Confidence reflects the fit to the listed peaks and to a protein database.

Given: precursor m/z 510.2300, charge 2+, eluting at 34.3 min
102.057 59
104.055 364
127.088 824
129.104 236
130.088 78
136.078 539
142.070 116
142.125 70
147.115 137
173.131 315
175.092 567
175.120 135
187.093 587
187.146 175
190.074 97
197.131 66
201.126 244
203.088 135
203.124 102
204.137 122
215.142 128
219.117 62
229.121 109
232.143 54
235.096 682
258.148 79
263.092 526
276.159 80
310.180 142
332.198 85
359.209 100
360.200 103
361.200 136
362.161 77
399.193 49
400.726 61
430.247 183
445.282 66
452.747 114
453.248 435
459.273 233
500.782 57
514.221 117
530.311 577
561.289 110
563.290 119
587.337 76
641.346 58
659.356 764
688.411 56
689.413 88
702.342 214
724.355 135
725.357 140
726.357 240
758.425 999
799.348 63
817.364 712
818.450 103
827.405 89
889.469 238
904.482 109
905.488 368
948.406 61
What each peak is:
147.115 → y1+ +K
276.159 → y2+ +E
702.342 → y6+
817.364 → y7+ +D
948.406 → y8+ +M
203.088 → b2+ +AM
129.104 → y1-H2O+
130.088 → y1-NH3+
258.148 → y2-H2O+
799.348 → y7-H2O+
175.092 → a2+
102.057 → imm. E
104.055 → imm. M
Peptide: AMDTN[Ammonia-loss]DIEK
Est. probability: 70%
Could also be: something unlisted (prob. 30%)
Neutral mass: 1018.445 Da

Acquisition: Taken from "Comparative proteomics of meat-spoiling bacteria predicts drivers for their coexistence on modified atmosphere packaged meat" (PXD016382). Sample conditions: material: bacterial cells; medium: meat simulation medium; time: exponential growth phase. The digestion used trypsin. Spectra were acquired by HCD fragmentation; the instrument was Q Exactive HF-X.